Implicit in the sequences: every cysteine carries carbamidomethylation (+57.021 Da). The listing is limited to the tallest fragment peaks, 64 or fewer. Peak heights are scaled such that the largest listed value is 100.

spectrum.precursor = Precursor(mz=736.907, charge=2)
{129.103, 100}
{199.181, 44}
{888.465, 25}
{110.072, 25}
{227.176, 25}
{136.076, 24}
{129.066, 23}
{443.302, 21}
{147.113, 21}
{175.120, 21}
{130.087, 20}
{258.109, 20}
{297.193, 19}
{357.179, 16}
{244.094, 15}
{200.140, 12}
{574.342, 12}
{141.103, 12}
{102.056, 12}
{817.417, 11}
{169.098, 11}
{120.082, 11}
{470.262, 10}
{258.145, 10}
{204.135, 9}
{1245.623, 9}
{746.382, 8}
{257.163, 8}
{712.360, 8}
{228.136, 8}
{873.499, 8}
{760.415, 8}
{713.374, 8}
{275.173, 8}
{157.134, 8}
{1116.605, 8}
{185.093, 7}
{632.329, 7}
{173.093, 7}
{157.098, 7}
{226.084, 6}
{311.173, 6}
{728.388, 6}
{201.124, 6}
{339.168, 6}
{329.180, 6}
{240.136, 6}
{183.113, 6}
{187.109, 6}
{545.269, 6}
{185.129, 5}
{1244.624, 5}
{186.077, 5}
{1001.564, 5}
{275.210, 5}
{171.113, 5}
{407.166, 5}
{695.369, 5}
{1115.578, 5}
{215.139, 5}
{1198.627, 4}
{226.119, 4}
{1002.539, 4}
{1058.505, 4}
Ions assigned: y1-H2O at 129.103, b2 at 129.066, y1 at 147.113, y1-NH3 at 130.087, b3 at 258.109, b4 at 357.179, immonium E at 102.056, y2-NH3 at 258.145, y2-H2O at 257.163, y7 at 873.499, y6 at 760.415, b7 at 713.374, y2 at 275.173, y9 at 1116.605, y5 at 632.329, precursor-NH3++ at 728.388, b4-H2O at 339.168, a4 at 329.180, b7-H2O at 695.369, b11 at 1198.627
Leading candidate: GAEVDKLKDELQK (prob. 0.99)
Molecular formula: C63H109N17O23
Monoisotopic mass: 1471.7882 Da
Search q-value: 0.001
Organism: Kuenenia stuttgartiensis
Precursor neutral mass: 1471.799 Da
Residues the ladder does not order: G1-A2, D5-K6, D9-L11
Likely co-fragmented peptide: IIENIAAGDMPAKK, 2+, precursor 735.91. Ions: b2 at 227.176, y2 at 275.210, y4 at 443.302, b4 at 470.262, y5 at 574.342, y9 at 888.465

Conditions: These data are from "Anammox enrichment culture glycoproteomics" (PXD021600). Species in the dataset: Candidatus Kuenenia stuttgartensis and Candidatus Brocadia sapporoensis. Experimental condition: material: enrichment culture biomass. Protease: trypsin. Instrument: Q Exactive (fragmentation by HCD).